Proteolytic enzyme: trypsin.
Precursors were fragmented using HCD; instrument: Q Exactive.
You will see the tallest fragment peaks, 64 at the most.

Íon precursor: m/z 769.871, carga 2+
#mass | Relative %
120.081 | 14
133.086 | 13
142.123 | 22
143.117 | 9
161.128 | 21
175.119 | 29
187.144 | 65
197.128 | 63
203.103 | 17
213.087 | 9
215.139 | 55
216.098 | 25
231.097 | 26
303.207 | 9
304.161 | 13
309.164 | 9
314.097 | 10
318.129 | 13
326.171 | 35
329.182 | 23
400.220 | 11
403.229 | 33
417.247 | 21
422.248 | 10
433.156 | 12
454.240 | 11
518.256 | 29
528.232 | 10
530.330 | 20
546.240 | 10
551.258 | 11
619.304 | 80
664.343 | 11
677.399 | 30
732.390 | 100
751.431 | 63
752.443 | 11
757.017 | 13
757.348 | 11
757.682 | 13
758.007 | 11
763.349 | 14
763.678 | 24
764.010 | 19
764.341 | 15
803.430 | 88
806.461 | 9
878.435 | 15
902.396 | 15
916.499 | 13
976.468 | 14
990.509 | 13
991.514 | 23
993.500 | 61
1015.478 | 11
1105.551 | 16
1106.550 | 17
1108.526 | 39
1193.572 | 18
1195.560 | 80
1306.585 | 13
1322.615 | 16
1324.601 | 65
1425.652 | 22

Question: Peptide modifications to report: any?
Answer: Yes, the peptide is modified: oxidation to kynurenine on W6.

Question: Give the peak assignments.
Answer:
175.119	y1 +R
304.161	y2 +E
403.229	y3 +V
518.256	y4 +D
619.304	y5 +T
732.390	y6 +L
803.430	y7 +A
993.500	y8 +W(+3.99)
1108.526	y9 +D
1195.560	y10 +S
1324.601	y11 +E
1425.652	y12 +T
215.139	b2 +IT
546.240	b5 +ESD
976.468	y8-NH3
1306.585	y11-H2O
197.128	b2-H2O
326.171	b3-H2O
528.232	b5-H2O
187.144	a2
203.103	TE-CO internal
213.087	TE-H2O internal
231.097	TE internal
318.129	TES internal
433.156	TESD internal

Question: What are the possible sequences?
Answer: ITESDW(+3.99)ALTDVER
Estimated confidence: 90%

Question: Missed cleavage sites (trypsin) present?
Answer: Count: 0.